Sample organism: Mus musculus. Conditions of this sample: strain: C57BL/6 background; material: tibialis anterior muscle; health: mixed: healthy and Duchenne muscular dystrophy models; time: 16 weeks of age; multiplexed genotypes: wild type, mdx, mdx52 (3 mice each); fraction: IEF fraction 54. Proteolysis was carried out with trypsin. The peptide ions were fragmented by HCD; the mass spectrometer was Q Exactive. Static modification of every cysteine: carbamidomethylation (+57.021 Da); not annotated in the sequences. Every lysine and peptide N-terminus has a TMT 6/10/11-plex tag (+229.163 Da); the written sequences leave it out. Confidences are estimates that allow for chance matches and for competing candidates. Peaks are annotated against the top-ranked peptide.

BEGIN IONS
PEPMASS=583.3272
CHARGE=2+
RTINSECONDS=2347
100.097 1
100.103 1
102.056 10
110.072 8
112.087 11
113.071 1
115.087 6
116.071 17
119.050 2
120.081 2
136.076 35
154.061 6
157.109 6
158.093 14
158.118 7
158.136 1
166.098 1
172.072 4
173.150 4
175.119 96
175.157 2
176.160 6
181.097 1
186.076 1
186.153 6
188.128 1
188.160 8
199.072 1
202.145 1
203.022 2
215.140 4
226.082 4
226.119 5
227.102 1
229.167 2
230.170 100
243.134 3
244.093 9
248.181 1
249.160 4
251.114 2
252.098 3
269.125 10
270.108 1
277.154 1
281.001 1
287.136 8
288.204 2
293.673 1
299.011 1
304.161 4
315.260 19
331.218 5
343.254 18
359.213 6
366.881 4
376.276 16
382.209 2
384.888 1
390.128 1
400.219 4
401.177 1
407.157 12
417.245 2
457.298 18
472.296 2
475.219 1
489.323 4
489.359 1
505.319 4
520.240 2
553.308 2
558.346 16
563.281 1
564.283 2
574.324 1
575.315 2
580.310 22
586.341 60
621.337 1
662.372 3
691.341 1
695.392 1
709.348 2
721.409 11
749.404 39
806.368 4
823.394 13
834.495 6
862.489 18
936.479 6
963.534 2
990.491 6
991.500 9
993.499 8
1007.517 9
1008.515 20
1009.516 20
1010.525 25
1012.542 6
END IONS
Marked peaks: y1 +R = 175.119; y2 +E = 304.161; y3 +L = 417.245; y4 +Y = 580.310; y5 +E = 709.348; y6 +N = 823.394; b1 +I = 343.254; b2 +N = 457.298; b3 +E = 586.341; b4 +Y = 749.404; b5 +L = 862.489; y1-H2O = 157.109; y1-NH3 = 158.093; y2-NH3 = 287.136; y3-NH3 = 400.219; y4-NH3 = 563.281; y5-H2O = 691.341; y6-NH3 = 806.368; a1 = 315.260; a3 = 558.346; a4 = 721.409; a5 = 834.495; precursor-H2O^2 = 574.324; internal-LE-CO = 215.140; internal-NE-H2O = 226.082; internal-LE = 243.134; internal-NE = 244.093; internal-YL-CO = 249.160; internal-YL = 277.154; internal-NEY = 407.157; internal-NEYL = 520.240; Imm-E = 102.056; Imm-R-NH3 = 112.087; Imm-Y = 136.076; whole tag = 230.170
Candidates:
#1 INEYLER - very strong
Mods: only the fixed ones; Monoisotopic mass: 1164.6342 Da; Share of listed intensity explained: 67%; Cleavages seen: 6 of 6; From protein: Calpain-7 (Capn7, Q9R1S8); Order not fixed by the main ion series: none